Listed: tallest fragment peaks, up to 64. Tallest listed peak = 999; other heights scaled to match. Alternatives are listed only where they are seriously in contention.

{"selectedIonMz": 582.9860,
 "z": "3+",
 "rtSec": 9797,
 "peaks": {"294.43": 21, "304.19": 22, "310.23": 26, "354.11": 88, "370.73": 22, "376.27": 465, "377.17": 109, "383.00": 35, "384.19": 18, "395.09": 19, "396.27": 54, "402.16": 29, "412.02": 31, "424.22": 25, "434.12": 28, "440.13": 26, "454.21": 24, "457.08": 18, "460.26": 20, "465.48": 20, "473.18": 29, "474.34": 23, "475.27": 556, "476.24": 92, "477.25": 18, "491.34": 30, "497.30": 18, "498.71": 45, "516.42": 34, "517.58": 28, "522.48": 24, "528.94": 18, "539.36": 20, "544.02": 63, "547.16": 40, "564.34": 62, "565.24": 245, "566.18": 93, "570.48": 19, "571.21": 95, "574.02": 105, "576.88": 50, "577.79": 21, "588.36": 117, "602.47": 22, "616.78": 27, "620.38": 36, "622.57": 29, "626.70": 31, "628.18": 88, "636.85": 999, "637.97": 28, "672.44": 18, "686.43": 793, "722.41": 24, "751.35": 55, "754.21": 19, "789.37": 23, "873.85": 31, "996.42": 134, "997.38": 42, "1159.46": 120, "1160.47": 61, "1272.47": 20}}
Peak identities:
376.27	y(1)
475.27	y(2)
588.36	y(3)
751.35	y(4)
602.47	y(8)++
473.18	b(5)
544.02	b(6)
754.21	b(8)
434.12	b(9)++
996.42	b(10)
498.71	b(10)++
1159.46	b(11)
1272.47	b(12)
636.85	b(12)++
686.43	b(13)++
571.21	b(11)-H2O++
377.17	y(1) iso1
476.24	y(2) iso1
997.38	b(10) iso1
1160.47	b(11) iso1
Proposed peptide: QDDGGAPILEYIVK(+229.16) [0.99]
Precursor mass error: -2.3 ppm
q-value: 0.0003
Organism: Homo sapiens

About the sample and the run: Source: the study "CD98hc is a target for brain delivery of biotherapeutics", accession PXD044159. Origin (species): Homo sapiens. Digestion protease: trypsin. Fragmentation: CID; instrument: Orbitrap Fusion. Fragments were measured at unit resolution, so match them within 0.5 m/z.